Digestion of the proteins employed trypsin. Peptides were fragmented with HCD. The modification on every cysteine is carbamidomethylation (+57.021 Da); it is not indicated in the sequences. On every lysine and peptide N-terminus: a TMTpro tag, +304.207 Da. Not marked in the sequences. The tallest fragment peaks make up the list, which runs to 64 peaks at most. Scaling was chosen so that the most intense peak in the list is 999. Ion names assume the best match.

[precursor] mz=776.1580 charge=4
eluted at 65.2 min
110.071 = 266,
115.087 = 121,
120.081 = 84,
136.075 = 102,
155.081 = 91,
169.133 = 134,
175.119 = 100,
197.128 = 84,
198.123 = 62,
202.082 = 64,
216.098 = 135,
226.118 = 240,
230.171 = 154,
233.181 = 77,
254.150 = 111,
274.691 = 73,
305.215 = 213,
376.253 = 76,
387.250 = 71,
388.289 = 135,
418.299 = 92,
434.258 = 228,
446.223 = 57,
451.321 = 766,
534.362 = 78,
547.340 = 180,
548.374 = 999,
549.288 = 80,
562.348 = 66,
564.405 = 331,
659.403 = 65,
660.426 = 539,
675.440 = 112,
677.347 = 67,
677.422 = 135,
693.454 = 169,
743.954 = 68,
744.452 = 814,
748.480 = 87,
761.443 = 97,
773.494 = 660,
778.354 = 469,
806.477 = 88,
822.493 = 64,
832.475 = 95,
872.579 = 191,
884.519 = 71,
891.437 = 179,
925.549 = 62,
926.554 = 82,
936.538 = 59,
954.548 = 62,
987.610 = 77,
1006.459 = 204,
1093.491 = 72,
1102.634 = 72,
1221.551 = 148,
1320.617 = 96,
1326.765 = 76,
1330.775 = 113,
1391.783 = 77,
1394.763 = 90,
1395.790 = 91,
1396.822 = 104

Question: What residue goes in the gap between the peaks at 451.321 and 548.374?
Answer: The gap amounts to 97.053; the matching residue is proline (P) at residue mass 97.053.

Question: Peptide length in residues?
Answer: Residues: 23.

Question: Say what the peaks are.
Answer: [(451.321, "y1 +K"), (548.374, "y2 +P"), (274.691, "y2^2+"), (773.494, "y4 +PQ"), (387.250, "y4^2+"), (434.258, "b1 +E"), (549.288, "b2 +D"), (778.354, "b4 +ND"), (891.437, "b5 +L"), (1006.459, "b6 +D"), (1093.491, "b7 +S"), (1221.551, "b8 +Q"), (1320.617, "b9 +V"), (659.403, "y3-NH3"), (884.519, "y5-NH3"), (254.150, "internal GPV"), (305.215, "tag ion")]

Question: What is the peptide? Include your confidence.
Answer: EDNDLDSQVSQEGLGPVLQPQPK
Chance of being right: 90%

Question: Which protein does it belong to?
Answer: HCLS1-associated protein X-1 (HAX1, O00165), residues 183 to 205.

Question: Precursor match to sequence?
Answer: The expected m/z is 776.1616, making the error -4.7 ppm.

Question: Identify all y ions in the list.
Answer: y1, y2 and y4.